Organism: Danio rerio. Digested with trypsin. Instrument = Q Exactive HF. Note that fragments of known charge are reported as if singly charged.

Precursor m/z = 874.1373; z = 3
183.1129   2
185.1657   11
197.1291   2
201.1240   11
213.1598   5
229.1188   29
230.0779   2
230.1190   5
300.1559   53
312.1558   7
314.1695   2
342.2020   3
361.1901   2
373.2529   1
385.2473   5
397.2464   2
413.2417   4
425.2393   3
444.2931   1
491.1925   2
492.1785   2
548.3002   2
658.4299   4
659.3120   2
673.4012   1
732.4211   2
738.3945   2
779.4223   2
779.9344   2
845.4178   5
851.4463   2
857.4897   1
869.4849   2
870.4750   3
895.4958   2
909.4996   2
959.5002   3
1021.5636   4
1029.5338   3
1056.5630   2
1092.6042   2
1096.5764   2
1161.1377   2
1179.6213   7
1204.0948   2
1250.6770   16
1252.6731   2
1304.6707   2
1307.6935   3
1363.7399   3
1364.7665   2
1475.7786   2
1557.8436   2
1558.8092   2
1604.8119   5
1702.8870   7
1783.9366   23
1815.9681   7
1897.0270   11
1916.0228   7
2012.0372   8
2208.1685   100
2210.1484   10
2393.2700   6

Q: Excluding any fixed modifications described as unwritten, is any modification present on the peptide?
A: Yes. To report: carbamidomethylation on H11.

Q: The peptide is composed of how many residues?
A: It contains 24 residues.

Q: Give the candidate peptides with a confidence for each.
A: VEALPVDLPEH[+57.0215]IASASFETLAVVR
P(correct): 0.90

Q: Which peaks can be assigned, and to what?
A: 2208.1685 (y20), 300.1559 (b3), 229.1188 (b2), 1783.9366 (y16), 1250.6770 (y12), 201.1240 (a2), 1897.0270 (y17), 2012.0372 (y18), 312.1558 (internal PVD), 1179.6213 (y11), 385.2473 (a4), 1021.5636 (y9), 413.2417 (b4), 658.4299 (y6), 1363.7399 (y13), 425.2393 (internal LPVD), 197.1291 (internal PV), 1252.6731 (y23-NH3(2+)), 779.4223 (y14(2+)), 1557.8436 (y14), 1092.6042 (y10), 1161.1377 (y21(2+)), 314.1695 (internal EAL), 373.2529 (y3), 444.2931 (y4)

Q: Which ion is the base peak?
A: It is y20 at m/z 2208.1685: the last 20 residues (PVDLPEHIASASFETLAVVR), charge 1+.

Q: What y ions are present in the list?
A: y3, y4, y6, y9, y10, y11, y12, y13, y14, y16, y17, y18, y20 and y21.

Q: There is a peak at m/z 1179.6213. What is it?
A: Assignment for m/z 1179.6213: y11, i.e. the last 11 residues (SASFETLAVVR), charge 1+.

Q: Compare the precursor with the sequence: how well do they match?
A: Error in ppm: -0.3 (calculated m/z 874.1375).